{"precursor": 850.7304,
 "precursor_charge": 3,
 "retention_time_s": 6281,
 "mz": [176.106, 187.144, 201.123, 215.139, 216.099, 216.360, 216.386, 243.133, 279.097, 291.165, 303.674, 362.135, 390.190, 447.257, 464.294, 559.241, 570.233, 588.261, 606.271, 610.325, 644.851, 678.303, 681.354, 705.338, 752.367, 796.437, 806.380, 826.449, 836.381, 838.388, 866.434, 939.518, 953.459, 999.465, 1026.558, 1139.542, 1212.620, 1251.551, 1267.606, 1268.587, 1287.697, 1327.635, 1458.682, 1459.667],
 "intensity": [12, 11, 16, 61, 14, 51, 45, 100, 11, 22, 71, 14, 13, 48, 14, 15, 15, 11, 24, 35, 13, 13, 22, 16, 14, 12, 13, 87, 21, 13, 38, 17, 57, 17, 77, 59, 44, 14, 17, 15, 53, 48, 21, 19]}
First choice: FTNEDVVYDTVQWSNAAYGVGSK, strong
PTMs: none | Chemical formula: C114H164N28O39 | Calculated mass: 2549.1710 Da | Intensity explained: 23% | Cleavages seen: 8 of 22 | Precursor neutral mass: 2549.169 Da | Stretches of unproven order: F1-V11, N15-A16, G19-V20, G21-K23
Peak assignments: 291.165 (y(3)), 447.257 (y(5)), 610.325 (y(6)), 681.354 (y(7)), 866.434 (y(9)), 953.459 (y(10)), 1139.542 (y(11)), 1267.606 (y(12))

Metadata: This sample is of Streptococcus mutans serotype C origin. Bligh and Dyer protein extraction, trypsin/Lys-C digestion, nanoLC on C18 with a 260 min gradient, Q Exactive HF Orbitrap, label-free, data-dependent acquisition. Recorded for this sample: material: cytoplasmic membrane; medium: Terleckyj defined medium; genotype: wild type. The peptides result from digestion with trypsin. Run on Q Exactive HF.